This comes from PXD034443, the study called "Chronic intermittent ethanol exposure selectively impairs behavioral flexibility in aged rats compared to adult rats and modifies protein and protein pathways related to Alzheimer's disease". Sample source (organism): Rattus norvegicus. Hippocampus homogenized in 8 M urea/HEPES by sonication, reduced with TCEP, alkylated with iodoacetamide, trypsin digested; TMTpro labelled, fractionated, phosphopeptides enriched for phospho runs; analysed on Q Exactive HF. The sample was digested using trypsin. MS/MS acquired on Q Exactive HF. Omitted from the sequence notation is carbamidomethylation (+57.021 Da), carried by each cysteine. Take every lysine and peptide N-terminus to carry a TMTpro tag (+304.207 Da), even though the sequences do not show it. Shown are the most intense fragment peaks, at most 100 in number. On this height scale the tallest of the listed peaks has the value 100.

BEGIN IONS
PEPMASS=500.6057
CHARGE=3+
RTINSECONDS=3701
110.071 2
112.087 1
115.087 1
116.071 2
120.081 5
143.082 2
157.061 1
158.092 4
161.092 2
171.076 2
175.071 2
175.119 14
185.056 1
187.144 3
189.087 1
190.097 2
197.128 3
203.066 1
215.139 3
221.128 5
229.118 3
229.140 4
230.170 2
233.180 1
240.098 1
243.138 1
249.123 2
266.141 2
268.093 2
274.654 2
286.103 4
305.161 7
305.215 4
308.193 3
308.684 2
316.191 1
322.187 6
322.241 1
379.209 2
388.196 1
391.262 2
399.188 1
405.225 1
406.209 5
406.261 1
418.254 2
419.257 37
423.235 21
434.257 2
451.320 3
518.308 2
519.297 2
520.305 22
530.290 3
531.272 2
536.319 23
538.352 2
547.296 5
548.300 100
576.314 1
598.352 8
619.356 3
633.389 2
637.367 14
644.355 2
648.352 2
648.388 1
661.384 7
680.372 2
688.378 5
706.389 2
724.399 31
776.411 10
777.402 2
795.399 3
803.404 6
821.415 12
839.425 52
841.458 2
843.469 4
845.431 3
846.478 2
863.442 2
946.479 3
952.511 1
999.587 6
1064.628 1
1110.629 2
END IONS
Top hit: NEIDSTLTFR - 0.99
Modified residues: only the fixed ones | Chemical formula: C59[13C]7H107N15[15N]2O22 | Mass error: +0.0 ppm | Precursor neutral mass: 1498.795 Da | Order not fixed by the main ion series: none
Annotated peaks:
175.119	y1
322.187	y2
423.235	y3
536.319	y4
637.367	y5
724.399	y6
839.425	y7
952.511	y8
419.257	b1
548.300	b2
661.384	b3
776.411	b4
863.442	b5
158.092	y1-NH3
305.161	y2-NH3
405.225	y3-H2O
406.209	y3-NH3
518.308	y4-H2O
519.297	y4-NH3
619.356	y5-H2O
706.389	y6-H2O
821.415	y7-H2O
530.290	b2-H2O
531.272	b2-NH3
644.355	b3-NH3
845.431	b5-H2O
946.479	b6-H2O
391.262	a1
520.305	a2
633.389	a3
161.092	int(ST-CO)
171.076	int(ST-H2O)
175.071	int(DS-CO)
185.056	int(DS-H2O)
187.144	int(TL-CO)
189.087	int(ST)
197.128	int(TL-H2O)
203.066	int(DS)
215.139	int(TL)
221.128	int(TF-CO)
229.118	int(ID)
249.123	int(TF)
112.087	immonium R-NH3
120.081	immonium F
305.215	tag ion